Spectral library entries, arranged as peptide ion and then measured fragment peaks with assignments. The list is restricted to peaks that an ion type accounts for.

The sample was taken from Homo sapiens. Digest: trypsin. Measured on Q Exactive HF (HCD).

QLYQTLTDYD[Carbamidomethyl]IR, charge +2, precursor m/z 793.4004
136.08 100 Imm-Y
158.09 5 y1-NH3
175.12 58 y1
197.13 44 int(TL-H2O)
212.10 13 int(QT-H2O)
214.15 77 a2
215.14 6 int(TL)
217.08 11 int(TD)
224.14 32 b2-H2O
225.12 5 b2-NH3
230.11 7 int(QT)
242.15 34 b2
288.20 27 y2
292.13 24 int(YQ)
336.12 5 int(YD[Carbamidomethyl])
375.17 14 int(YQT-H2O)
387.20 7 b3-H2O
388.19 14 b3-NH3
393.18 6 int(YQT)
405.21 36 b3
443.23 5 y3-NH3
460.25 11 y3
515.26 5 b4-H2O
617.29 12 b5-NH3
623.31 87 y4
738.34 32 y5
784.39 39 parent-H2O++
784.90 54 parent-H2O++ iso1
839.39 89 y6
952.47 57 y7
1053.52 89 y8
1164.55 29 y9-NH3
1181.58 47 y9
1344.64 83 y10
Conf.: probable, 90%

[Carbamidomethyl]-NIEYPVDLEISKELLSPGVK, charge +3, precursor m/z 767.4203
169.13 17 int(PV-CO)
172.07 22 b1
173.13 4 int(IS-CO)
197.13 9 int(PV)
201.12 4 int(IS)
215.14 7 int(IE-CO)
229.12 4 int(DL)
243.13 8 int(IE)
246.18 4 y2
254.15 8 int(PGV)
257.16 100 a2
265.12 13 int(EY-CO)
268.13 9 b2-NH3
275.10 3 int(EY-H2O)
285.16 33 b2
293.11 8 int(EY)
312.16 45 int(PVD)
341.18 3 int(SPGV)
358.16 7 int(DLE)
397.17 9 b3-NH3
400.26 50 y4
414.20 15 b3
425.24 8 int(PVDL)
475.22 3 int(YPVD)
487.29 25 y5
554.28 25 int(PVDLE)
600.38 6 y6
667.36 13 int(PVDLEI)
706.92 9 y13++
713.46 3 y7
764.44 14 y14++
813.97 4 y15++
824.47 3 y8-H2O
842.51 16 y8
862.49 51 y16++
944.03 23 y17++
970.60 12 y9
999.54 8 b17++
1008.55 14 y18++
1057.63 41 y10
1170.71 22 y11
1299.76 20 y12
1412.83 4 y13
1527.85 15 y14
1724.01 3 y16
Conf.: probable, 85%